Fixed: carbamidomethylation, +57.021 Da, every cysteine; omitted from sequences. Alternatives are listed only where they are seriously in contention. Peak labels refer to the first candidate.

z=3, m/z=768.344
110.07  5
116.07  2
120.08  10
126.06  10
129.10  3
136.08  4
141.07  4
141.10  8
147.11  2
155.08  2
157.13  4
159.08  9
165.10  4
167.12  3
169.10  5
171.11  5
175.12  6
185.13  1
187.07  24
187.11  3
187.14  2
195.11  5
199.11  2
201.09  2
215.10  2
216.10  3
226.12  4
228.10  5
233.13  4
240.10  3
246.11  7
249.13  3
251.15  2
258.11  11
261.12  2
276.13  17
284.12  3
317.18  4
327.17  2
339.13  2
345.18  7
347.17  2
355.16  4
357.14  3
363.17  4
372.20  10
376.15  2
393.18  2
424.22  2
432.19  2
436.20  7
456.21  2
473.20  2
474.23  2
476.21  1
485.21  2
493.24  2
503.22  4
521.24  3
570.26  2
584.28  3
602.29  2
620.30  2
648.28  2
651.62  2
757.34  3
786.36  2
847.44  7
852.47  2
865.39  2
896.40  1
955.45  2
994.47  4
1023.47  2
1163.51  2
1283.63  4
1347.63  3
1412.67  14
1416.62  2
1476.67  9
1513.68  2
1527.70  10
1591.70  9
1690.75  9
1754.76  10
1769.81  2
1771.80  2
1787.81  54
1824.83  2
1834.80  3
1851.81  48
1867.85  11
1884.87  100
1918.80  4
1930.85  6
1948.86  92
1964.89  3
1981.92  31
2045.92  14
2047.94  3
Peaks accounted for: 175.12 y1 +R; 436.20 y3 +NM[+15.9949]; 648.28 y5 +PD; 1163.51 y9; 1347.63 y11 +AI; 1476.67 y12 +E; 1591.70 y13 +D; 1754.76 y14 +Y; 1851.81 y15 +P; 1948.86 y16 +P; 2045.92 y17 +P; 1023.47 y17^2+; 187.07 b2 +GE; 258.11 b3 +A; 355.16 b4 +P; 1867.85 b17; 372.20 y3-CH4SO; 584.28 y5-CH4SO; 1283.63 y11-CH4SO; 1412.67 y12-CH4SO; 1527.70 y13-CH4SO; 1690.75 y14-CH4SO; 1787.81 y15-CH4SO; 1834.80 y15-NH3; 1884.87 y16-CH4SO; 1930.85 y16-H2O; 1981.92 y17-CH4SO; 240.10 b3-H2O; 159.08 a2; 327.17 a4; 376.15 PYD internal; 570.26 PPPYD internal; 136.08 immonium Y
Shortlist:
1. GEAPPPYDEAIAQCRPDNM[+15.9949]R - 99%
Mods: oxidation on M19
Molecular formula: C95H147N29O34S2
Theoretical neutral mass: 2302.0107 Da
Intensity explained: 70%
Bond coverage: 12 of 19
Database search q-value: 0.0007
Precursor neutral mass: 2302.010 Da
Order taken from the database: G1-E2, A10-I11, A12-R15, P16-D17, N18-M19

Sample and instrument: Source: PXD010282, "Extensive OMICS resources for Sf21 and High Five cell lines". Organisms in this study: Spodoptera frugiperda and Trichoplusia ni. Recorded for this sample: strain: Sf21; material: cells; extract: tryptic peptides, high pH reversed-phase prefractionated; method: MaxQuant Andromeda peak list, HCD FTMS. The peptides result from digestion with trypsin. Multiply charged fragments may be listed at their singly charged m/z, since the data were charge-deconvoluted.